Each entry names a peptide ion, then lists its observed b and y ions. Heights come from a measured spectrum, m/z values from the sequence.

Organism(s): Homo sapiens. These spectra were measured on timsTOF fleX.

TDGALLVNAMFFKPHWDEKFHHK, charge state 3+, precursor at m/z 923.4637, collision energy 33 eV
* 345.140 -> 221 <b4>
* 571.309 -> 338 <b6>
* 670.377 -> 382 <b7>
* 680.831 -> 1000 <y10^2>
* 696.394 -> 206 <y5>
* 784.420 -> 331 <b8>
* 821.924 -> 640 <b15^2>
* 825.437 -> 81 <y6>
* 940.464 -> 588 <y7>
* 957.467 -> 588 <y14^2>
* 986.498 -> 316 <b10>
* 992.986 -> 427 <y15^2>
* 1050.007 -> 404 <y16^2>
* 1099.541 -> 493 <y17^2>
* 1133.566 -> 66 <b11>
* 1156.083 -> 662 <y18^2>
* 1212.625 -> 338 <y19^2>

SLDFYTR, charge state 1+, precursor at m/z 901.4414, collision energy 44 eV
* 316.150 -> 917 <b3>
* 439.230 -> 661 <y3>
* 463.219 -> 1000 <b4>
* 586.298 -> 761 <y4>
* 626.282 -> 275 <b5>
* 727.330 -> 358 <b6>

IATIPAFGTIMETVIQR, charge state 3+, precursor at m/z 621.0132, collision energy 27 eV
* 399.260 -> 1000 <b4>
* 416.262 -> 951 <y3>
* 515.330 -> 537 <y4>
* 567.350 -> 964 <b6>
* 616.378 -> 610 <y5>
* 731.890 -> 768 <y13^2>
* 745.420 -> 732 <y6>
* 872.488 -> 732 <b9>
* 876.461 -> 537 <y7>
* 989.545 -> 805 <y8>
* 1090.593 -> 427 <y9>
* 1294.682 -> 134 <y11>
* 1462.772 -> 232 <y13>

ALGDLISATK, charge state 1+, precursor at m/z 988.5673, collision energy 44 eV
* 319.198 -> 800 <y3>
* 406.230 -> 240 <y4>
* 470.261 -> 1000 <b5>
* 519.314 -> 840 <y5>
* 583.345 -> 707 <b6>
* 670.377 -> 613 <b7>
* 741.414 -> 707 <b8>
* 842.462 -> 373 <b9>
* 917.530 -> 120 <y9>

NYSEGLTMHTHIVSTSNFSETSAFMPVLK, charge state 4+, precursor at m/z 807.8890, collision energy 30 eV
* 456.318 -> 437 <y4>
* 497.276 -> 1000 <y9^2>
* 561.797 -> 192 <y10^2>
* 587.359 -> 375 <y5>
* 692.819 -> 331 <b12^2>
* 734.427 -> 596 <y6>
* 765.341 -> 433 <b7>
* 779.385 -> 351 <y14^2>
* 805.464 -> 323 <y7>
* 892.496 -> 465 <y8>
* 936.931 -> 400 <b17^2>
* 993.544 -> 294 <y9>
* 1010.465 -> 200 <b18^2>
* 1053.981 -> 282 <b19^2>
* 1098.554 -> 261 <y20^2>
* 1118.502 -> 192 <b20^2>
* 1122.586 -> 180 <y10>
* 1169.026 -> 82 <b21^2>
* 1212.542 -> 335 <b22^2>
* 1248.061 -> 216 <b23^2>
* 1271.547 -> 188 <b11>